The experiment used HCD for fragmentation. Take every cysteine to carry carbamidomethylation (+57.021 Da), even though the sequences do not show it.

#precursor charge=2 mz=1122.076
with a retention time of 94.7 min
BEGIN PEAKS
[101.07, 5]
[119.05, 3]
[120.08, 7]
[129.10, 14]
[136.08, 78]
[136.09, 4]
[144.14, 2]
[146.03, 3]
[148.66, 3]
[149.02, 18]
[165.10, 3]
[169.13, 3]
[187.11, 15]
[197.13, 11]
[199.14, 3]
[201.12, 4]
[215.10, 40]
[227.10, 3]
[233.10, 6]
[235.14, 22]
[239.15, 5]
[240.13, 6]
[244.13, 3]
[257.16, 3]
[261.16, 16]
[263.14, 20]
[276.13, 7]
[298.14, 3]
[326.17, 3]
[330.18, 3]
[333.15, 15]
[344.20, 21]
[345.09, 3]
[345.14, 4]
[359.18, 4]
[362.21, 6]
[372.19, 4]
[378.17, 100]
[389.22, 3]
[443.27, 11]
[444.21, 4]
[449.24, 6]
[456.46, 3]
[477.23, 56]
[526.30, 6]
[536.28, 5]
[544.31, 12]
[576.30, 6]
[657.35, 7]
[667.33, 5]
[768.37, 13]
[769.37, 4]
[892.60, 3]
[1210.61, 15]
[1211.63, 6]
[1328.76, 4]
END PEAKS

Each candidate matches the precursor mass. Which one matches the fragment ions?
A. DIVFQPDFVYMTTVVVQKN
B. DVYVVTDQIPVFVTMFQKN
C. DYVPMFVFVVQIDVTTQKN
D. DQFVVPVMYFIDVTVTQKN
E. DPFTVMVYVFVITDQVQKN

It is B, DVYVVTDQIPVFVTMFQKN. Matched b and y ions stand at 2 for A, 10 for B, 3 for C, 2 for D and 2 for E.

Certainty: 0.99
Identified fragments:
378.17	b3
136.08	imm(Y)
477.23	b4
215.10	b2
235.14	VY-28 internal
344.20	PVF internal
263.14	VY internal
261.16	y2
187.11	a2
1210.61	y10
768.37	y6
544.31	PVFVT internal
197.13	PV internal
443.27	PVFV internal
276.13	FQ internal
120.08	imm(F)
576.30	b5
449.24	a4
1211.63	b11-18
362.21	VYV internal
233.10	TM internal
536.28	y4
667.33	y5
101.07	imm(Q)
345.14	TDQ internal
201.12	VT internal
444.21	VTDQ internal
372.19	y3-17
169.13	PV-28 internal
389.22	y3
244.13	y2-17
257.16	QK internal
199.14	VV internal